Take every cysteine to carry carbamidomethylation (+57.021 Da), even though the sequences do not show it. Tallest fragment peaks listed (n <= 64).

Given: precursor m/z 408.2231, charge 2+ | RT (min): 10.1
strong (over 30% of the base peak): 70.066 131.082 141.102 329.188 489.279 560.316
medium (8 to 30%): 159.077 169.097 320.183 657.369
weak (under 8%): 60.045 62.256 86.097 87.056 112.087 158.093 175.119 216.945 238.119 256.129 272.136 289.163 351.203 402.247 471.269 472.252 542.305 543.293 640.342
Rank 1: SAPASINR
How sure: near certain, 99%
PTMs: none
Elemental formula: C33H58N12O12
Theoretical neutral mass: 814.4297 Da
Mass error: +2.4 ppm
Intensity explained: 99%
Cleavages seen: 6 of 7
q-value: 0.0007
Protein match: Methylamine utilization protein MauG (ccpA, A0A0S4KVN1)
Neutral mass: 814.432 Da
Order not fixed by the main ion series: S1-A2
Explained peaks: a_1 (60.045), P immonium (70.066), L/I immonium (86.097), N immonium (87.056), R-NH3 immonium (112.087), a_2 (131.082), internal AP-CO (141.102), y_1-NH3 (158.093), b_2 (159.077), internal AP (169.097), y_1 (175.119), b_3-H2O (238.119), b_3 (256.129), y_2-NH3 (272.136), y_2 (289.163), y_6-H2O²⁺ (320.183), y_6²⁺ (329.188), y_3 (402.247), y_4-H2O (471.269), y_4-NH3 (472.252), y_4 (489.279), y_5-H2O (542.305), y_5-NH3 (543.293), y_5 (560.316), y_6-NH3 (640.342), y_6 (657.369)

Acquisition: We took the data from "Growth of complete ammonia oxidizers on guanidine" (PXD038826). Material from Candidatus Nitrospira inopinata was analysed. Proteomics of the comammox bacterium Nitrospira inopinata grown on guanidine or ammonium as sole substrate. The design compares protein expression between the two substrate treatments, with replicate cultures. Digestion of the proteins employed trypsin. Note that the data were acquired on Q Exactive HF with HCD fragmentation.